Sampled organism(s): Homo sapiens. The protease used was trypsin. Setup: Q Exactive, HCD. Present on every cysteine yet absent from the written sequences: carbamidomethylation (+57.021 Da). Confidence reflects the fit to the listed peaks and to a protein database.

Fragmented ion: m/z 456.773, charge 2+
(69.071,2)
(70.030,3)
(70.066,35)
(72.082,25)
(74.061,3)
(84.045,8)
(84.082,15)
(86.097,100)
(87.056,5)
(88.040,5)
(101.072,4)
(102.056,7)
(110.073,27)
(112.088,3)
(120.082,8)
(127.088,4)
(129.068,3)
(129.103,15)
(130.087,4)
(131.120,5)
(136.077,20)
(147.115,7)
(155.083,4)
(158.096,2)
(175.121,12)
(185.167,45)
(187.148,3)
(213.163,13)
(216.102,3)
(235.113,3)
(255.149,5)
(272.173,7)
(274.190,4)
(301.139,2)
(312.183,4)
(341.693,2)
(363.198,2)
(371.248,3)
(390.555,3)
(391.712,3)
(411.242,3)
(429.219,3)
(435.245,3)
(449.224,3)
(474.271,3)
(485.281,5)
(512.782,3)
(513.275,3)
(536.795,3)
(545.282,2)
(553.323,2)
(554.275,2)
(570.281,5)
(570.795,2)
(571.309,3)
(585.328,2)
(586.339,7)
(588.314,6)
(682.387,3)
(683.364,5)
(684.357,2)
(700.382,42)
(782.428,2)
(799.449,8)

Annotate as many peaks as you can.
y1 (175.121) | y2 (272.173) | y3 (371.248) | y4 (485.281) | y5 (586.339) | y6 (700.382) | y7 (799.449) | b2 (213.163) | y1-NH3 (158.096) | y2-NH3 (255.149) | y6-NH3 (683.364) | y6-H2O²⁺ (341.693) | y7-NH3 (782.428) | y7-NH3²⁺ (391.712) | a2 (185.167) | NT internal (216.102) | imm P (70.066) | imm V (72.082) | imm T (74.061) | imm L/I (86.097) | imm N (87.056) | imm R-NH3 (112.088)

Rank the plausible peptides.
IVNTNVPR [0.99]

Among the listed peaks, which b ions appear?
b2.